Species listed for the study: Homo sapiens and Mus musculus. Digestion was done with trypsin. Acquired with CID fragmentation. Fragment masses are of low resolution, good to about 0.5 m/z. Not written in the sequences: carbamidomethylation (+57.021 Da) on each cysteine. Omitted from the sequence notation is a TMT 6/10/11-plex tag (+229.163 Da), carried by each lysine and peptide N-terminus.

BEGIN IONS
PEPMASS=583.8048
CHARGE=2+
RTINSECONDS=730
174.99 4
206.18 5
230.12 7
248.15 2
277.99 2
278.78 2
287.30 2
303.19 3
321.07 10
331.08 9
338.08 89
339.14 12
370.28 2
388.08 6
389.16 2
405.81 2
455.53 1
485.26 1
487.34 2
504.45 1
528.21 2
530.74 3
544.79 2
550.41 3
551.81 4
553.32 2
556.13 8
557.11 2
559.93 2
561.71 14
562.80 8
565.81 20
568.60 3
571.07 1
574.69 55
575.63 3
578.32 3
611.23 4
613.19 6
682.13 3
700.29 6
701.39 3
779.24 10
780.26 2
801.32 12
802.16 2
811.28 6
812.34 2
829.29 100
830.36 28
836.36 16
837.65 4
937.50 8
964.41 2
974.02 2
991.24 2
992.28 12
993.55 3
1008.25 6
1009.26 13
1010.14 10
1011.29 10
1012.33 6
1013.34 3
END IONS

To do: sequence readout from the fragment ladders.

With m/z 583.8048 and charge 2+, the precursor has a neutral mass of 1165.595 Da.

y fragments, read from the C-terminus, starting with one water and one proton (19.018):
y1 174.99: +155.97 = R
y2 338.08: +163.09 = Y
y ion 611.23: +273.15 = a gap consistent with C(+57.02) + L/I, or S + W
y ion 779.24: +168.01 = a gap consistent with A + P
y ion 836.36: +57.12 = G
Step from the last y ion to MH+: 330.24 = T with the terminal +229.16

b ladder from the N-terminus, baseline proton = 1.007:
b1 331.08: +330.07 = T with the terminal +229.16
b2 388.08: +57.00 = G
b4 556.13: +168.05 = a gap consistent with A + P
b5 613.19: +57.06 = G
b6 700.29: +87.10 = S
b7 829.29: +129.00 = E
b8 992.28: +162.99 = Y
MH+ - H2O - last b ion: 156.31 = R

These singly charged ions give only part of the sequence: TG(168.05 Da)GSEYR.

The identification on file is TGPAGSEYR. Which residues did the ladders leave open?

- PA: calculated 168.090, observed 168.05
The peptide's calculated mass is 1165.593 Da.

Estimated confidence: near certain
Annotated peaks:
174.99 → y1
303.19 → a1
321.07 → y2-NH3
331.08 → b1
338.08 → y2
388.08 → b2
389.16 → b2 iso1
556.13 → b4
557.11 → b4 iso1
574.69 → p-H2O++
611.23 → y5
613.19 → b5
700.29 → b6
701.39 → b6 iso1
779.24 → y7
780.26 → y7 iso1
801.32 → a7
811.28 → b7-H2O
812.34 → b7-H2O iso1
829.29 → b7
830.36 → b7 iso1
836.36 → y8
964.41 → a8
992.28 → b8